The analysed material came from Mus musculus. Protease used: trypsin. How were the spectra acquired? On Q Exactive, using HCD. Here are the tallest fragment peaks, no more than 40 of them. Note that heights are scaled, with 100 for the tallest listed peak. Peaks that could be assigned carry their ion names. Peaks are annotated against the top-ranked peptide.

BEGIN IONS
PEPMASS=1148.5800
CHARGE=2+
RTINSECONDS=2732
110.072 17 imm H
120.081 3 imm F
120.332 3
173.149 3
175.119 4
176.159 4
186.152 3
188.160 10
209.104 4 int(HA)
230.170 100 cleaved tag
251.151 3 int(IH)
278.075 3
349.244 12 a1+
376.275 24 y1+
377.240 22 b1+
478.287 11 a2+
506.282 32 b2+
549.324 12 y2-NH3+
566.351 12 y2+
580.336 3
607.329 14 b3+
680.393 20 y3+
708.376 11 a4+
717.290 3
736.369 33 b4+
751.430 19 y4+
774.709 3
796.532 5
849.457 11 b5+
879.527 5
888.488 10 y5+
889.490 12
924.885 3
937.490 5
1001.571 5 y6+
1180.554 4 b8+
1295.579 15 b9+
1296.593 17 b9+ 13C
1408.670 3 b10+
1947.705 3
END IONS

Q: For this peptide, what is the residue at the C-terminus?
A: K, that is, lysine.

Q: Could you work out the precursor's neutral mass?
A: From (m/z − 1.00728) × 2 we get 2295.145 Da.

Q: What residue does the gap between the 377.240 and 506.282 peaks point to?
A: Difference 129.042, in line with glutamate (E) (residue mass 129.043).

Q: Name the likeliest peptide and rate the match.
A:
- (tmt)-FETEISEDDIHANW(kyn)K(tmt) (probable, 90%)

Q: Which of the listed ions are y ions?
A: y1, y2, y3, y4, y5 and y6.

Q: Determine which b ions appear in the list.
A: b1, b2, b3, b4, b5, b8, b9 and b10.

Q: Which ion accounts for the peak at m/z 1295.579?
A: Identity of m/z 1295.579: b9+ - the first 9 residues (FETEISEDD), charge 1+.